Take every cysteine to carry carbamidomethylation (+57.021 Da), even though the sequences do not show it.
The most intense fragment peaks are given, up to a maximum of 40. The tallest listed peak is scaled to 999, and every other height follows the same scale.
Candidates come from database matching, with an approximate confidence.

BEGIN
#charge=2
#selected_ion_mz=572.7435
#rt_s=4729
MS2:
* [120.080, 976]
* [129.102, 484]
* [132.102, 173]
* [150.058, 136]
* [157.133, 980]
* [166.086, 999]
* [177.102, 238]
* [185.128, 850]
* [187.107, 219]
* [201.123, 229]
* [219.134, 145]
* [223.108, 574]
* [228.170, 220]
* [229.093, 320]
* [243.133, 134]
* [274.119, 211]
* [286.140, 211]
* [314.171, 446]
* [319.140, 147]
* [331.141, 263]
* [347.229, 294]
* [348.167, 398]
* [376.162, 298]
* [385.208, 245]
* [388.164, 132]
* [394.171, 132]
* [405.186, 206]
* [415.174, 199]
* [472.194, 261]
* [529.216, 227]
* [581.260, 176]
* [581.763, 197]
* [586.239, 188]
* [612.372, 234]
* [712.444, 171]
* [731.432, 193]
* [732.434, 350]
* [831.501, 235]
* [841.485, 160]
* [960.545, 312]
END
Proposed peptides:
- GGGGFGGGGFGGGGF	85%
- GGGGFGGGGFGGGFG	5%
The fragments do not clearly separate these candidates.
Theoretical neutral mass: 1143.4734 Da; Matched intensity: 38%; From protein: Keratin, type II cytoskeletal 1 (KRT1, P04264); Residues: 95-109; Residues the ladder does not order: G6-F10
Fragment assignments (top candidate): 166.086 -> y1, 120.080 -> immonium F, 223.108 -> y2, 348.167 -> a5, 229.093 -> b4, 376.162 -> b5, 472.194 -> b7-H2O, 529.216 -> b8-H2O, 415.174 -> b6-H2O, 586.239 -> b9-H2O, 319.140 -> y4-H2O, 394.171 -> y5

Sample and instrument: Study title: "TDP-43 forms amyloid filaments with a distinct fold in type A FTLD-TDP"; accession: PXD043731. The analysed material came from Homo sapiens. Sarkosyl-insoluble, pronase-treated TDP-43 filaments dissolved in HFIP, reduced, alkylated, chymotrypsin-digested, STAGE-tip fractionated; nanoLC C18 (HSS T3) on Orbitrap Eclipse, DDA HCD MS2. Protease for the digest: chymotrypsin. Spectra were acquired by HCD fragmentation; the instrument was Orbitrap Eclipse.